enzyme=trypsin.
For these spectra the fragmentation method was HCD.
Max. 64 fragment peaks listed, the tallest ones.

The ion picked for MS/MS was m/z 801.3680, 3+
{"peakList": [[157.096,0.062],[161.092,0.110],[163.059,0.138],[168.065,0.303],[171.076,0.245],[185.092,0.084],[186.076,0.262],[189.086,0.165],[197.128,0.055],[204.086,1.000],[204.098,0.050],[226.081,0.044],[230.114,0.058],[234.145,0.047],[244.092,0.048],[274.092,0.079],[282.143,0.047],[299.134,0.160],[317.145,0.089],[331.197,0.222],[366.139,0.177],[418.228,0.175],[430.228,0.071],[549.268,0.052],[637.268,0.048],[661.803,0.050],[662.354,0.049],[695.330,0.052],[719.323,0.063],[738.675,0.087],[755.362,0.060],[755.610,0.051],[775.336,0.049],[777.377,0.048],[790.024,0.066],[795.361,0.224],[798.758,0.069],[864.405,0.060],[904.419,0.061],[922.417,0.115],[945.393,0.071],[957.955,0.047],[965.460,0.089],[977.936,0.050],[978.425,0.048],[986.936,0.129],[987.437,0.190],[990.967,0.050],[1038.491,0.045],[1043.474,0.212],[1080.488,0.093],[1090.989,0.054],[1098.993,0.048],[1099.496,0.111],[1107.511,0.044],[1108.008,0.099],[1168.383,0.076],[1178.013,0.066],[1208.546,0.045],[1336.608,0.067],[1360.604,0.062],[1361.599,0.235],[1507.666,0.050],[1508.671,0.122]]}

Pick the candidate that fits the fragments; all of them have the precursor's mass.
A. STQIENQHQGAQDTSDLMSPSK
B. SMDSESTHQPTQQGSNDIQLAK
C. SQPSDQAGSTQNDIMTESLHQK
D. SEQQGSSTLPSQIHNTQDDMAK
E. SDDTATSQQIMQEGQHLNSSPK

Which one? A, STQIENQHQGAQDTSDLMSPSK. Matched b and y ions per candidate: 20 for A, 0 for B, 0 for C, 1 for D and 2 for E.

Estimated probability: 0.99
Assigned peaks: 157.096 -> y3-H2O^2 | 161.092 -> a2 | 171.076 -> b2-H2O | 185.092 -> internal SP | 189.086 -> b2 | 226.081 -> internal EN-H2O | 230.114 -> internal TQ | 234.145 -> y2 | 244.092 -> internal EN | 299.134 -> b3-H2O | 317.145 -> b3 | 331.197 -> y3 | 418.228 -> y4 | 430.228 -> b4 | 549.268 -> y5 | 661.803 -> b12^2 | 662.354 -> y6 | 719.323 -> b13^2 | 738.675 -> y20^3 | 777.377 -> y7 | 795.361 -> parent-H2O^3 | 864.405 -> y8 | 922.417 -> y17^2 | 965.460 -> y9 | 977.936 -> y18-H2O^2 | 978.425 -> y18-NH3^2 | 986.936 -> y18^2 | 987.437 -> y18^2 iso1 | 1043.474 -> y19^2 | 1080.488 -> y10 | 1098.993 -> y20-NH3^2 | 1099.496 -> y20-NH3^2 iso1 | 1107.511 -> y20^2 | 1108.008 -> y20^2 iso1 | 1208.546 -> y11 | 1336.608 -> y13